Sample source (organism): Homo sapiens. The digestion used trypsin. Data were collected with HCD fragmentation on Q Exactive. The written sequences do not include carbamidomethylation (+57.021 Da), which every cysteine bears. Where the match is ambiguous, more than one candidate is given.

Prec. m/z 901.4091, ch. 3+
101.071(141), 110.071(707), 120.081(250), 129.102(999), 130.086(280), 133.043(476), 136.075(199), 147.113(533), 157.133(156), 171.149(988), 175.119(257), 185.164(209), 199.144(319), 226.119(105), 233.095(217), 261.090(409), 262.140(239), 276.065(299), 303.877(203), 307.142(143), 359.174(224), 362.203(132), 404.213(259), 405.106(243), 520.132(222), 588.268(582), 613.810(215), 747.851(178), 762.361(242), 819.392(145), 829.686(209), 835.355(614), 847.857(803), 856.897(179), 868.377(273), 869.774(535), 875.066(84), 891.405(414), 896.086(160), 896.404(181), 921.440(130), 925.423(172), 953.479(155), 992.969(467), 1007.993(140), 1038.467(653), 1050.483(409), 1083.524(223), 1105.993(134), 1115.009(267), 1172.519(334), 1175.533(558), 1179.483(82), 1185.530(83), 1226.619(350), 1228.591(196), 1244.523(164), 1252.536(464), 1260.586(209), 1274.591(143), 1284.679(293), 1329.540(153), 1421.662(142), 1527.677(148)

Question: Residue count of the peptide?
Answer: 24 amino acid residues.

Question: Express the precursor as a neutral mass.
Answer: With 1.00728 as the proton mass, (m/z − 1.00728) × 3 = 2701.205 Da.

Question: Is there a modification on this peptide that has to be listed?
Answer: Yes, this peptide carries deamidation on N6.

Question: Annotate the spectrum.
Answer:
y1 147.113
y2 262.140
y4 404.213
y7 762.361
y8 891.405
y9 1038.467
y10 1175.533
y10++ 588.268
y11 1274.591
y12 1421.662
y15++ 856.897
y18++ 992.969
y19++ 1050.483
y20++ 1115.009
y21++ 1172.519
y22++ 1252.536
y22+++ 835.355
y23+++ 868.377
b2 199.144
b3 359.174
b14 1527.677
b21++ 1185.530
y1-H2O 129.102
y1-NH3 130.086
y20-H2O++ 1105.993
a2 171.149
int. CD 276.065
int. CDE 405.106
int. CDEN[+0.9840] 520.132
imm(Q) 101.071
imm(H) 110.071
imm(F) 120.081
imm(C(cam)) 133.043
imm(Y) 136.075

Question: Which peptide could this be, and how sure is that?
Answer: VVCDEN[+0.9840]GSKGYAFVHFETQEAADK [99%]